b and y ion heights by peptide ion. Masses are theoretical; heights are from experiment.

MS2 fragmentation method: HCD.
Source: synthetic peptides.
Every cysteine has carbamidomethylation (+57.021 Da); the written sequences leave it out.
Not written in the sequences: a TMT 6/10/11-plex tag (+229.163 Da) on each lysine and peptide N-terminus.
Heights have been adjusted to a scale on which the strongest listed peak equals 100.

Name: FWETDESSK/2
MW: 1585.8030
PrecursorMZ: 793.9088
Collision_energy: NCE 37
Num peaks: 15
376.276 30 y1
377.239 100 b1
463.308 28 y2
550.340 42 y3
563.318 33 b2
679.382 52 y4
692.361 43 b3
793.408 21 b4
794.409 91 y5
895.457 32 y6
908.435 47 b5
1024.500 20 y7
1037.478 17 b6
1124.510 9 b7
1210.579 24 y8

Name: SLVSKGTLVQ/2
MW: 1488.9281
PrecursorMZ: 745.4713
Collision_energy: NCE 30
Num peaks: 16
147.076 4 y1
246.145 3 y2
317.202 5 b1
430.286 5 b2
487.326 6 b5^2+
529.355 7 b3
566.361 19 b7^2+
616.387 3 b4
622.903 56 b8^2+
672.437 100 b9^2+
874.556 4 y6
961.588 9 y7
1060.656 6 y8
1173.740 5 y9
1244.798 4 b8
1343.866 4 b9

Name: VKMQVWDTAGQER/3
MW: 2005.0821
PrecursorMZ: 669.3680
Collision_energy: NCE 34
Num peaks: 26
175.119 40 y1
304.162 3 y2
329.239 13 b1
343.752 16 b2^2+
409.272 19 b3^2+
432.220 1 y3
473.301 100 b4^2+
489.242 10 y4
522.836 59 b5^2+
560.279 11 y5
615.875 17 b6^2+
661.326 70 y6
673.389 89 b7^2+
686.497 3 b2
723.913 17 b8^2+
759.431 10 b9^2+
776.353 23 y7
787.942 9 b10^2+
839.433 13 y12^2+
851.971 7 b11^2+
916.492 10 b12^2+
945.596 5 b4
962.433 24 y8
1044.664 3 b5
1061.501 10 y9
1320.600 3 y11

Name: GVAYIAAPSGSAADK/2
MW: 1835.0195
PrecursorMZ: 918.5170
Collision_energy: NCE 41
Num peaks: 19
287.192 37 b1
376.276 84 y1
386.260 58 b2
457.297 92 b3
481.261 2 y8^2+
491.303 15 y2
562.340 12 y3
620.361 100 b4
633.377 7 y4
720.409 5 y5
733.445 44 b5
777.430 8 y6
804.482 36 b6
864.462 6 y7
875.519 11 b7
961.515 28 y8
1032.552 7 y9
1103.589 6 y10
1216.673 2 y11

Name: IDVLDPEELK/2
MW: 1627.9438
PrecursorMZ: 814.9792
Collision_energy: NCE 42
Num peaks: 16
343.254 19 b1
376.276 34 y1
458.281 100 b2
489.360 18 y2
557.350 27 b3
618.402 11 y3
670.434 14 b4
747.445 3 y4
785.461 54 b5
844.498 57 y5
959.525 5 y6
1011.556 2 b7
1072.609 2 y7
1140.599 2 b8
1171.677 1 y8
1286.704 1 y9

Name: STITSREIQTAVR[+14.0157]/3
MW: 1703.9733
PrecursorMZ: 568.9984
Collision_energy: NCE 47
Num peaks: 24
189.135 100 y1
288.203 6 y2
317.202 37 b1
351.219 2 y6^2+
359.240 10 y3
418.250 100 b2
438.261 5 b6^2+
460.288 14 y4
493.791 1 y8^2+
502.782 6 b7^2+
531.334 49 b3
537.307 4 y9^2+
559.324 7 b8^2+
587.831 3 y10^2+
588.346 18 y5
623.354 6 b9^2+
632.382 24 b4
644.373 2 y11^2+
673.878 7 b10^2+
701.430 9 y6
709.396 1 b11^2+
719.414 9 b5
758.930 3 b12^2+
830.473 8 y7

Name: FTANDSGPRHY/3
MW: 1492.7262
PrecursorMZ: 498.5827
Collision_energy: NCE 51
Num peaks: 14
182.081 10 y1
315.161 2 y5^2+
319.140 33 y2
377.239 100 b1
475.241 4 y3
478.286 92 b2
549.323 31 b3
572.294 7 y4
629.315 12 y5
663.366 10 b4
716.347 8 y6
778.393 8 b5
831.374 1 y7
865.425 1 b6

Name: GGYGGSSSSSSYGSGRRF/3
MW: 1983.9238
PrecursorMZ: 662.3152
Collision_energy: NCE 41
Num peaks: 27
287.192 12 b1
322.187 14 y2
340.185 8 y6^2+
344.213 18 b2
421.717 11 y7^2+
465.233 8 y8^2+
507.276 42 b3
508.749 7 y9^2+
552.265 6 y10^2+
564.298 42 b4
595.781 9 y11^2+
621.319 100 b5
639.297 6 y12^2+
679.363 14 y6
708.351 74 b6
711.324 7 y14^2+
739.835 11 y15^2+
795.383 47 b7
821.366 4 y16^2+
832.379 17 b16^2+
849.877 10 y17^2+
882.415 25 b8
929.459 8 y8
969.448 12 b9
1016.491 4 y9
1056.479 9 b10
1143.512 8 b11

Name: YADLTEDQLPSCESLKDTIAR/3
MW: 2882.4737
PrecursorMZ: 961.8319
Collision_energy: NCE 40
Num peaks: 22
175.119 27 y1
246.156 4 y2
393.234 25 b1
460.288 46 y4
464.271 15 b2
566.848 2 y8^2+
575.315 7 y5
579.298 100 b3
692.382 37 b4
754.901 2 y11^2+
793.429 21 b5
803.427 12 y12^2+
922.472 15 b6
932.573 3 y6
1037.499 49 b7
1045.657 3 y7
1132.689 7 y8
1165.557 15 b8
1278.641 3 b9
1421.762 3 y10
1508.794 6 y11
1605.847 32 y12

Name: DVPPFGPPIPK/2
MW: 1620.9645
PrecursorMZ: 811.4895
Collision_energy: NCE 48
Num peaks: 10
345.197 100 b1
376.276 11 y1
390.763 3 y5^2+
444.266 21 b2
473.328 66 y2
541.318 6 b3
586.413 2 y3
683.465 3 y4
780.518 2 y5
842.461 2 b6